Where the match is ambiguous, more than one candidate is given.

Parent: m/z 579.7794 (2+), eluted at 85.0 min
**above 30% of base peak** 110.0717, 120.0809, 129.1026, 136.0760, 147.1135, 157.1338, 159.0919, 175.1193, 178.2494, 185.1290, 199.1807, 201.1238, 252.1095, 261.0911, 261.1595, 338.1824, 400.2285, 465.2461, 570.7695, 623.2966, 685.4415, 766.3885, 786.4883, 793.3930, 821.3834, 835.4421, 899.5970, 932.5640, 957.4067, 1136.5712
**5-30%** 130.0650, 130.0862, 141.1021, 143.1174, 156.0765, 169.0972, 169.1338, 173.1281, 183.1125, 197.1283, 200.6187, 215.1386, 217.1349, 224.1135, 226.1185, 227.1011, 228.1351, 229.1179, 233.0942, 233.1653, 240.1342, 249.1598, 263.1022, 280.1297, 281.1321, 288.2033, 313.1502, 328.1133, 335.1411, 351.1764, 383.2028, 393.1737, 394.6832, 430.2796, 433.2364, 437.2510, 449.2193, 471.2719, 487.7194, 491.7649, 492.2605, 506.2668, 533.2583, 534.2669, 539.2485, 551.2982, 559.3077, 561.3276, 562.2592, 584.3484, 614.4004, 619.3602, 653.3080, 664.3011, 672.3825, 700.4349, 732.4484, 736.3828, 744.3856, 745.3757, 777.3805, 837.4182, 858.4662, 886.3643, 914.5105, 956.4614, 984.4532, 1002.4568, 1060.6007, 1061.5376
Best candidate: ALADLWEYR + a sodium ion in place of a proton (+21.982 Da) (site open) (0.90)
Measured neutral mass: 1157.544 Da
Peak identities: [(136.0760, "imm Y"), (157.1338, "a2"), (159.0919, "imm W"), (175.1193, "y1"), (185.1290, "b2"), (338.1824, "y2"), (393.1737, "b4"), (449.2193, "y3-H2O"), (487.7194, "y7++"), (506.2668, "b5"), (570.7695, "p-H2O++"), (653.3080, "y4"), (766.3885, "y5"), (793.3930, "a7"), (821.3834, "b7"), (886.3643, "y6-NH3"), (957.4067, "y7-NH3"), (984.4532, "b8")]

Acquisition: Species of origin: Moorella thermoacetica ATCC 39073. The sample: strain: ATCC 39073. Digestion enzyme: trypsin. Acquired on Orbitrap Fusion Lumos with HCD.